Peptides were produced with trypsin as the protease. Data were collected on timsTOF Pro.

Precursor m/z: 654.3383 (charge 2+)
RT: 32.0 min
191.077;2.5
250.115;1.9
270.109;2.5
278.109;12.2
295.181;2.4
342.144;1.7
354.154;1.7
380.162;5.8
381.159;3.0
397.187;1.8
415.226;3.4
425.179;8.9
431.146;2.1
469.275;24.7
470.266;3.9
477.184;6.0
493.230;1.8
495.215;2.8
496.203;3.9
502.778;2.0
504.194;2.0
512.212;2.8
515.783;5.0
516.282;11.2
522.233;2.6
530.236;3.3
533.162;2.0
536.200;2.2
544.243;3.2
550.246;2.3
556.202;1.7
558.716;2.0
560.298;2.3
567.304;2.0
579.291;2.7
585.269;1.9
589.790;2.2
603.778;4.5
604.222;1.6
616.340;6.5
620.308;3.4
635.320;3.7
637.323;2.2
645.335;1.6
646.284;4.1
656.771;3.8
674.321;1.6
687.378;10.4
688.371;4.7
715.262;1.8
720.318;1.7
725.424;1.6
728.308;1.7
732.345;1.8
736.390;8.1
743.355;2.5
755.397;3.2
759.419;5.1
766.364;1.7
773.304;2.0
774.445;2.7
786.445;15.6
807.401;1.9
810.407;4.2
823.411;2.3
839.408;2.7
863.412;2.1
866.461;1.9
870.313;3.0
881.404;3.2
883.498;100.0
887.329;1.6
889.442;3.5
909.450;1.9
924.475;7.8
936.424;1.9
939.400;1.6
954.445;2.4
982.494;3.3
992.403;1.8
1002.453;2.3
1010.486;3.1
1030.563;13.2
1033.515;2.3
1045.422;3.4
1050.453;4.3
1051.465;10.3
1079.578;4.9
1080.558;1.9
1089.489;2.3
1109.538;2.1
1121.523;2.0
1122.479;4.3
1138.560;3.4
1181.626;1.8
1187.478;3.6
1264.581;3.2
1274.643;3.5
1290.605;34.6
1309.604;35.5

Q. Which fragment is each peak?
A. y4 (469.275); y5 +F (616.340); y6 +A (687.378); y7 +V (786.445); y8 +P (883.498); y9 +F (1030.563); y9^2 (515.783); b2 +YN (278.109); b3 +F (425.179); b4 +P (522.233); b7 +VAF (839.408); b9 +PP (1033.515); y8-NH3 (866.461); b6-H2O (674.321); a2 (250.115); a3 (397.187); parent-H2O^2 (645.335)

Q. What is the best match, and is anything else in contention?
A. YNFPVAFPPQK (99%)

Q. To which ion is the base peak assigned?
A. The annotation at m/z 883.498 is y8, which stands for the last 8 residues (PVAFPPQK), charge 1+.

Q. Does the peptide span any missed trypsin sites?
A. None were missed.

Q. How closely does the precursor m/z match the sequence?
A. Theoretical m/z = 654.3428, thus error = -6.8 ppm.